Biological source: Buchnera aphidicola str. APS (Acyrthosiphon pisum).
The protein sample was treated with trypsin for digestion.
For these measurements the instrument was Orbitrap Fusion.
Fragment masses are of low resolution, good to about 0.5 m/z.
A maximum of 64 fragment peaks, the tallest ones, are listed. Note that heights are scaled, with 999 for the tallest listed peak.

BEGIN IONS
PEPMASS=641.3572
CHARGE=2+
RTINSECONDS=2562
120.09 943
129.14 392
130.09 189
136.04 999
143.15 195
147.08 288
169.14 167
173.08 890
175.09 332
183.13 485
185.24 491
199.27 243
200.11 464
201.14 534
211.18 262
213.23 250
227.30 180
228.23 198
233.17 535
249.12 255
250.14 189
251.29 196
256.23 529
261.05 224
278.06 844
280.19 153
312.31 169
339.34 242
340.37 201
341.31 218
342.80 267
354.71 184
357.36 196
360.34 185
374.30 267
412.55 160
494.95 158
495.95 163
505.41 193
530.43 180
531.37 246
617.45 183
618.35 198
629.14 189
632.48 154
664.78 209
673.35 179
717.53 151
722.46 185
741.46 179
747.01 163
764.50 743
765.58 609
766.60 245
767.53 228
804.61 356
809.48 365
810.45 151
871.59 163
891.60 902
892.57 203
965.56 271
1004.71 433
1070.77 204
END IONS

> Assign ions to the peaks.
* 147.08 = y1
* 505.41 = y5
* 618.35 = y6
* 717.53 = y7
* 804.61 = y8
* 891.60 = y9
* 1004.71 = y10
* 278.06 = b2
* 129.14 = y1-H2O
* 261.05 = b2-NH3
* 374.30 = b3-NH3
* 632.48 = precursor-H2O²⁺
* 892.57 = y9 iso1

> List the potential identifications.
* YNISSVLSSALK (confidence 99%)

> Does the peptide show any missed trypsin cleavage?
Missed cleavages: none.

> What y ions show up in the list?
y1, y5, y6, y7, y8, y9 and y10.